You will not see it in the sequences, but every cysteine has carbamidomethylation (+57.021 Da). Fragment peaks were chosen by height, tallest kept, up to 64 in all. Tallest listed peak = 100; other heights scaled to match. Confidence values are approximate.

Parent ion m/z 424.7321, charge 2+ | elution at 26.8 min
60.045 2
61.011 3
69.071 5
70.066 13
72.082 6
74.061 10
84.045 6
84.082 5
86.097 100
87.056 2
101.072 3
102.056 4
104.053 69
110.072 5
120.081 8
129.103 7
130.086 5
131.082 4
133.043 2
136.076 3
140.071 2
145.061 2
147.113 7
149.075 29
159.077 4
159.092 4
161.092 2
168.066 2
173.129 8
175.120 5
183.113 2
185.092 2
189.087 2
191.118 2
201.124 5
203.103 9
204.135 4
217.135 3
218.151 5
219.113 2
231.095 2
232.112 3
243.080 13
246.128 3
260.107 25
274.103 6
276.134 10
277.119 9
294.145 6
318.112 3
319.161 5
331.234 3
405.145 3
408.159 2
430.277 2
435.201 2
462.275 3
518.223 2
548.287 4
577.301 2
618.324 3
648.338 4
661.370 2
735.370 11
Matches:
- ISADMLAK [0.99]
Modifications: none
Chemical formula: C36H65N9O12S
Intensity explained: 53%
Bond coverage: 7 of 7
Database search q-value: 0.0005
Order not fixed by the main ion series: none
Marked peaks: 60.05 (imm S), 84.08 (imm K-NH3), 86.10 (imm L/I), 104.05 (imm M), 129.10 (y1-H2O), 130.09 (y1-NH3), 131.08 (internal SA-CO), 147.11 (y1), 159.08 (internal SA), 173.13 (a2), 183.11 (b2-H2O), 201.12 (b2), 218.15 (y2), 274.10 (internal SAD), 318.11 (internal ADM), 331.23 (y3), 405.15 (internal SADM), 462.28 (y4), 518.22 (b5), 577.30 (y5), 648.34 (y6), 735.37 (y7)

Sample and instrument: Cleaved with trypsin. Fragmentation was carried out by HCD.